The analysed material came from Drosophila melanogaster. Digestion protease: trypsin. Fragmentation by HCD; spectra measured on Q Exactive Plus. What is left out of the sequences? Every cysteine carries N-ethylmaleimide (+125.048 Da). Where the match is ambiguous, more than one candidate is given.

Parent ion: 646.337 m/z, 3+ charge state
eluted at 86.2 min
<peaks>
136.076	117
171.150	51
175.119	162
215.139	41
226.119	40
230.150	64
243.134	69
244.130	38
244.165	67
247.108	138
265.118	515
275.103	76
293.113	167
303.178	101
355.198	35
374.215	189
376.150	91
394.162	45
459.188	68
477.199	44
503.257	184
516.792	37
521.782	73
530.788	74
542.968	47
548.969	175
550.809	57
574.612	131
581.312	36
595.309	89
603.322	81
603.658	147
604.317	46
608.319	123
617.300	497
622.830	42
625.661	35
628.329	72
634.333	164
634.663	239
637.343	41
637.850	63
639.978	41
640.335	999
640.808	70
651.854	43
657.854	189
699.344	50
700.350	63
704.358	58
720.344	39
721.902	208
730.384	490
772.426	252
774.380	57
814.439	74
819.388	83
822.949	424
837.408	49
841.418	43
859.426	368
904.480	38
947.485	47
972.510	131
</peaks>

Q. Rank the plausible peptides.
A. EYTTKVDKLELNEAQR
Confidence: confident, 99%

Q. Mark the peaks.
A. [(175.119, "y1"), (303.178, "y2"), (374.215, "y3"), (503.257, "y4"), (617.300, "y5"), (730.384, "y6"), (859.426, "y7"), (972.510, "y8"), (550.809, "y9²⁺"), (608.319, "y10²⁺"), (657.854, "y11²⁺"), (721.902, "y12²⁺"), (772.426, "y13²⁺"), (822.949, "y14²⁺"), (548.969, "y14³⁺"), (904.480, "y15²⁺"), (603.322, "y15³⁺"), (293.113, "b2"), (394.162, "b3"), (604.317, "b10²⁺"), (841.418, "y7-H2O"), (814.439, "y14-NH3²⁺"), (275.103, "b2-H2O"), (376.150, "b3-H2O"), (477.199, "b4-H2O"), (704.358, "b6-H2O"), (819.388, "b7-H2O"), (947.485, "b8-H2O"), (530.788, "b9-H2O²⁺"), (595.309, "b10-H2O²⁺"), (651.854, "b11-H2O²⁺"), (265.118, "a2"), (640.335, "precursor-H2O³⁺"), (215.139, "int LE-CO"), (230.150, "int TK"), (243.134, "int LE"), (244.130, "int DK"), (136.076, "imm. Y"), (603.658, "y15³⁺ M+1")]